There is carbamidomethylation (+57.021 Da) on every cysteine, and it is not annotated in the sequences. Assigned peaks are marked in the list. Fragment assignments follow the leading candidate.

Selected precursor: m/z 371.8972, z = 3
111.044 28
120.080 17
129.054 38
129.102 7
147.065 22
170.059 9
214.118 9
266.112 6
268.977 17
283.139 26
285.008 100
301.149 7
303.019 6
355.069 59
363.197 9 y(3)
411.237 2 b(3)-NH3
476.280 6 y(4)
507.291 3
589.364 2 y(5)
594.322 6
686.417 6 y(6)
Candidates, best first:
1. WLKPILSTR [0.90]
Mods: none | Elemental formula: C53H88N14O12 | Theoretical neutral mass: 1112.6706 Da | Intensity explained: 7% | Bond coverage: 4 of 8 | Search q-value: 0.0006 | From protein: Short-chain dehydrogenase/reductase SDR (MSMEI_4090, I7FPA9) | Location: 249-257 | Measured neutral mass: 1112.670 Da

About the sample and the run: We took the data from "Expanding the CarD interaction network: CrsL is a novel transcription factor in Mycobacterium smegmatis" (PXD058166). The sample under study is from Mycolicibacterium smegmatis. Experimental condition: material: cells; genotype: CarD-FLAG; treatment: anhydrotetracycline induction; dose: 1 ng/mL anhydrotetracycline; time: exponential phase (6 h); medium: Middlebrook 7H9 with 0.2% glycerol and 0.05% Tween 80; extract: anti-FLAG immunoprecipitation eluate. For digestion, trypsin was used. Spectra were acquired by HCD fragmentation; the instrument was Orbitrap Fusion Lumos.